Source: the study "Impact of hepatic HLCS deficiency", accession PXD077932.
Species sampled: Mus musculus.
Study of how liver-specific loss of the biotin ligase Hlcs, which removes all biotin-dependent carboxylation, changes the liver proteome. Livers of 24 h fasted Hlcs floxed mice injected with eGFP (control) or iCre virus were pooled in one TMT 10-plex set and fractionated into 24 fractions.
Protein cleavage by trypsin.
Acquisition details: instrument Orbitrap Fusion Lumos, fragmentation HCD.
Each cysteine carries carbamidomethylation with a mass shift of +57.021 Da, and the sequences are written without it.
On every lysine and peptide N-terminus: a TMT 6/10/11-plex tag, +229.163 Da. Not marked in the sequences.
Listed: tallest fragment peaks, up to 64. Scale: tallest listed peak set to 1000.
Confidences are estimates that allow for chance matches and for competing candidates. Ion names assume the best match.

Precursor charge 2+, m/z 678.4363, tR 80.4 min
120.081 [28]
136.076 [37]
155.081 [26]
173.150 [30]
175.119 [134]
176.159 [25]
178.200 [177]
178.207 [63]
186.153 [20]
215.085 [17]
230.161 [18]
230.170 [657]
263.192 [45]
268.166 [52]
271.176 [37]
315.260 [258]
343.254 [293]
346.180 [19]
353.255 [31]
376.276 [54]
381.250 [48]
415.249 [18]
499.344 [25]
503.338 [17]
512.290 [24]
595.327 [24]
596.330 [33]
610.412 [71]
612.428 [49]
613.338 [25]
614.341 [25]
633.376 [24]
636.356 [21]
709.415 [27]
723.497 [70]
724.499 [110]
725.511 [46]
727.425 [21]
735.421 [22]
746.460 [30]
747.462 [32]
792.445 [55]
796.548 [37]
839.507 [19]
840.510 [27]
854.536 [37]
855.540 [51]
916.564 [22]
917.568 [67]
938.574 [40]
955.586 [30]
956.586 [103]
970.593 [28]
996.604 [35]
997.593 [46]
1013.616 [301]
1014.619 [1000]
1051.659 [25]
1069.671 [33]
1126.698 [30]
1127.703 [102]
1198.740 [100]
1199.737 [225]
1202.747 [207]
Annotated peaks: y1 at 175.119; cleaved tag at 230.170; internal-PGL at 268.166; y2-NH3 at 271.176; a1 at 315.260; b1 at 343.254; internal-LMT at 346.180; internal-PGLL at 381.250; internal-PGLLM at 512.290; b4 at 610.412; internal-PGLLMT at 613.338; y5 at 633.376; b5 at 723.497; y6 at 746.460; b6 at 854.536; y8 at 916.564; b7 at 955.586; y9 at 1013.616
Possible identities:
- LPGLLMTIIR - high, 99%
Modifications: only the fixed ones; Formula: C60[13C]4H115N14[15N]O14S; Share of listed intensity explained: 39%; Cleavages seen: 7 of 9; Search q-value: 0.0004; Source protein: Coatomer subunit beta (Copb1, Q9JIF7); Protein's organism: Mus musculus; Neutral mass: 1354.858 Da; Order taken from the database: G3-L4